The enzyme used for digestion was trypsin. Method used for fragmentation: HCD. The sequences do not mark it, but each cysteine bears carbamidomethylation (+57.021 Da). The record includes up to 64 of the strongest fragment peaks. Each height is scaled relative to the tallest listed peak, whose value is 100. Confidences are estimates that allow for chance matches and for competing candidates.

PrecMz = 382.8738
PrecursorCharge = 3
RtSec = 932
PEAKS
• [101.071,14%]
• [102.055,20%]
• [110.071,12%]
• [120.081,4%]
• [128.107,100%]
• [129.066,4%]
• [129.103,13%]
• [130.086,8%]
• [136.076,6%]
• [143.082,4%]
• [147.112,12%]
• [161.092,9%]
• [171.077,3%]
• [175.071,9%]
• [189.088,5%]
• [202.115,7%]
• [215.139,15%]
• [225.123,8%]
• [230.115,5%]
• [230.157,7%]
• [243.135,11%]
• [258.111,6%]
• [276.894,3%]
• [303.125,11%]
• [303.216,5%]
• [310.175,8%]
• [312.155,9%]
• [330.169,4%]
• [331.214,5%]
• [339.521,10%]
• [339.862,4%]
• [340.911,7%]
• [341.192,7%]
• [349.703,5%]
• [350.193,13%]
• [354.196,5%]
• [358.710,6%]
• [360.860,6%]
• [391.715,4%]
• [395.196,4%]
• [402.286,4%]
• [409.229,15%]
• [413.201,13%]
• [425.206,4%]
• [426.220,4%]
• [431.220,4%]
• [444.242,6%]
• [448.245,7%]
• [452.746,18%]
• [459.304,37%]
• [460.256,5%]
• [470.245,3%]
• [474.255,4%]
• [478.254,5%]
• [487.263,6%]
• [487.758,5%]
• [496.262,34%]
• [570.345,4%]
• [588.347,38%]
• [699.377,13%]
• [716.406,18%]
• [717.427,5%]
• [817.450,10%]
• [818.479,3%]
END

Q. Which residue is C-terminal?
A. Lysine, K.

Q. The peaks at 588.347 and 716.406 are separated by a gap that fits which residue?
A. That is a gap of 128.059, so it matches glutamine (Q) (residue mass 128.059).

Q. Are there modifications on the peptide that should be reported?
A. Yes. On the peptide: acetylation on the N-terminus.

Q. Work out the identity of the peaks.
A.
immonium Q: 101.07
immonium E: 102.06
a1: 128.11
y1-H2O: 129.10
y1-NH3: 130.09
y1: 147.11
internal-ST-CO: 161.09
internal-ST-H2O: 171.08
internal-SS: 175.07
internal-ST: 189.09
a2: 215.14
b2-H2O: 225.12
internal-TQ: 230.12
y4^2: 230.16
b2: 243.14
internal-QE: 258.11
y2: 303.22
b3-H2O: 312.16
b3: 330.17
y6-H2O^2: 349.70
y6-NH3^2: 350.19
y6^2: 358.71
y3: 402.29
y7^2: 409.23
b4-H2O: 413.20
b4: 431.22
y8^2: 452.75
y4: 459.30
y9-H2O^2: 487.26
y9-NH3^2: 487.76
y9^2: 496.26
y5-H2O: 570.35
y5: 588.35
y6-NH3: 699.38
y6: 716.41
y7: 817.45

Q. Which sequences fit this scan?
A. {"[Acetyl]-LSSTQEGVRK": "very high, 99%"}

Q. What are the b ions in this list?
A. b2, b3 and b4.

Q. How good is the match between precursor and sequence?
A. m/z calculated: 382.8753. Resulting error: -3.9 ppm.